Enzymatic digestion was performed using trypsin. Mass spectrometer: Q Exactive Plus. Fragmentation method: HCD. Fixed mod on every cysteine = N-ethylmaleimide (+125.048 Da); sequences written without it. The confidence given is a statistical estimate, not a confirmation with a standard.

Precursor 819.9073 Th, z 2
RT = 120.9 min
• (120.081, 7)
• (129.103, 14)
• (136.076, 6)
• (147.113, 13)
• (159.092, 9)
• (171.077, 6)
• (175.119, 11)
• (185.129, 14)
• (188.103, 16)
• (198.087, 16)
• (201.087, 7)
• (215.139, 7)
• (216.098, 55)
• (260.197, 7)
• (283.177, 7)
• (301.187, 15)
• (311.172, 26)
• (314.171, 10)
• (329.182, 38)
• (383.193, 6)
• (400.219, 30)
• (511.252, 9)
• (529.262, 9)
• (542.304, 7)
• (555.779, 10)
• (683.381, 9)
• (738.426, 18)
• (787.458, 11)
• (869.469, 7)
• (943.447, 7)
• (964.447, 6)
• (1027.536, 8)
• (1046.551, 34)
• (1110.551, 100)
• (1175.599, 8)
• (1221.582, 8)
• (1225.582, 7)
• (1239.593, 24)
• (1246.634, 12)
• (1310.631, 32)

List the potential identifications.
NTLAEPTNDM[Oxidation]YLLK (confident, 99%)

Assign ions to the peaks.
ion	m/z
y1-H2O	129.10
imm. Y	136.08
y1	147.11
int. LA	185.13
a2	188.10
b2-H2O	198.09
int. AE	201.09
int. TL	215.14
b2	216.10
y2	260.20
a3	301.19
b3-H2O	311.17
int. LAE	314.17
b3	329.18
b4-NH3	383.19
b4	400.22
b5-H2O	511.25
b5	529.26
y9++	555.78
y5	683.38
y9-CH4SO	1046.55
y9	1110.55
y10-CH4SO	1175.60
y10-H2O	1221.58
y10	1239.59
y11-CH4SO	1246.63
y11	1310.63

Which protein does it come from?
Ubiquitin conjugation factor E4 A (Ube4A, Q9U4F8), residues 488 to 501.

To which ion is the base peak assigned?
m/z 1110.551, ion y9, the last 9 residues (PTNDMYLLK), charge 1+.

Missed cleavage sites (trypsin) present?
It has none.